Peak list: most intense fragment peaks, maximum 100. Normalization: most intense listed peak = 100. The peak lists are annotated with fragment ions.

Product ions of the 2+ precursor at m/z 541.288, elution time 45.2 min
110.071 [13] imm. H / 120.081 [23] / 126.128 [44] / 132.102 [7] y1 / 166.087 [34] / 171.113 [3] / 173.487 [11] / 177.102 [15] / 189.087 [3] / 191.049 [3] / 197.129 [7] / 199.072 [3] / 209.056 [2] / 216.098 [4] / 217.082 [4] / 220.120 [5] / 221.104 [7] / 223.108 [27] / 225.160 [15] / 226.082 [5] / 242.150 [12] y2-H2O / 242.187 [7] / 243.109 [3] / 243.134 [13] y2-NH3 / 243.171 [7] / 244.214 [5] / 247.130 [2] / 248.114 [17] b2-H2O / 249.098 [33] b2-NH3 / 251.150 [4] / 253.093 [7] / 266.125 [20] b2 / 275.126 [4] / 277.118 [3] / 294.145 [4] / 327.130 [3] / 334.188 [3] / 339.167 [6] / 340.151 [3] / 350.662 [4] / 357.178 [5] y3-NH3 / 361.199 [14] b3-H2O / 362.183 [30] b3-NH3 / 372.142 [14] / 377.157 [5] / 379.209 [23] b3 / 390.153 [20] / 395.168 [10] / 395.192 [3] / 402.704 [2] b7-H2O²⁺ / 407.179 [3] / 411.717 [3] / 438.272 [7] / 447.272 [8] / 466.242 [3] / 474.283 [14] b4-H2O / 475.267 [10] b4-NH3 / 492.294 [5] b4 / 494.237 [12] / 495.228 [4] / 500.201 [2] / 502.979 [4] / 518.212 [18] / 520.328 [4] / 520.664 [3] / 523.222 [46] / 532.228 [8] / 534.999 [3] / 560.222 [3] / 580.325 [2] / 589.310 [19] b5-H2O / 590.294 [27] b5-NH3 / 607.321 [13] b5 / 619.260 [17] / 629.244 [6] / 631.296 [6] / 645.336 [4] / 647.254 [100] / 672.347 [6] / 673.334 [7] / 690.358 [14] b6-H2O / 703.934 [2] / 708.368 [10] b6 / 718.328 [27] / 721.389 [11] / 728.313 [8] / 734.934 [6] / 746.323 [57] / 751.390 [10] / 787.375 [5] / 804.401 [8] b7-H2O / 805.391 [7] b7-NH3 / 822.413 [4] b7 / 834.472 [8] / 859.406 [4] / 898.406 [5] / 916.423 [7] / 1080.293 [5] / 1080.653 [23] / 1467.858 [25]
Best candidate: QHLLDTNQL 99%
Modifications: none
Elemental formula: C46H76N14O16
Backbone bonds with an ion: 7 of 8
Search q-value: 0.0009
Taxon: Homo sapiens
Residues the ladder does not order: Q1-H2
Likely also present: DHHQEVIGF [z=2] - 166.09 is y1 | 223.11 is y2 | 253.09 is b2 | 390.15 is b3 | 518.21 is b4 | 647.25 is b5 | 746.32 is b6 | 859.41 is b7 | 916.42 is b8

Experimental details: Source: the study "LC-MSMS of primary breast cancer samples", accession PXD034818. The sample originates from Homo sapiens. The sample: material: primary breast tumour tissue; clinical group: breast cancer; treatment: none (no chemotherapy before resection); extract: MHC class I-associated peptides. Measurement was carried out with no protease digestion. These spectra were measured on Orbitrap Fusion.